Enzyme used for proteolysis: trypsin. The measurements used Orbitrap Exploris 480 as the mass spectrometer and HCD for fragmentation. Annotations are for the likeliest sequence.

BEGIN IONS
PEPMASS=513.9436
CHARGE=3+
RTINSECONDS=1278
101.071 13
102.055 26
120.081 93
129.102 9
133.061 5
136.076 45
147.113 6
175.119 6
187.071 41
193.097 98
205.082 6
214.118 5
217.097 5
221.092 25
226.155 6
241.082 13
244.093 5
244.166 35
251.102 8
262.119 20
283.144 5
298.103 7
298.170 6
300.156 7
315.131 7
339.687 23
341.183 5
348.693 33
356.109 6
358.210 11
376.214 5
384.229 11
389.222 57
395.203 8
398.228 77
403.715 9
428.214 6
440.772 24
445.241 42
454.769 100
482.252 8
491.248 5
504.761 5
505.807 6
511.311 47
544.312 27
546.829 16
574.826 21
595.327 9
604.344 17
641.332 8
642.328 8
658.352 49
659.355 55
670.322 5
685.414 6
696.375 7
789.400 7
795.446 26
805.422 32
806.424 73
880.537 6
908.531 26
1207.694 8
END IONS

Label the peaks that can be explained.
101.071 = Q immonium, 102.055 = E immonium, 187.071 = y2-H2O, 205.082 = y2, 244.093 = int. DQ, 298.170 = b5++, 300.156 = int. LAD, 315.131 = y3-H2O, 339.687 = b6-H2O++, 348.693 = b6++, 389.222 = b7-H2O++, 398.228 = b7++, 428.214 = int. LADQ, 454.769 = b8++, 482.252 = b4, 511.311 = b9++, 546.829 = b10++, 595.327 = b5, 604.344 = b11++, 696.375 = b6, 795.446 = b7, 880.537 = a8, 908.531 = b8

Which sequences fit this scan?
  RTSHITVILADQEG, very high, 99%
Another precursor seems to contribute: GYFNVSNPK, charge 2, m/z 513.26; its peaks: 147.113 = y1, 221.092 = b2, 244.166 = y2, 358.210 = y3, 445.241 = y4, 544.312 = y5, 658.352 = y6, 805.422 = y7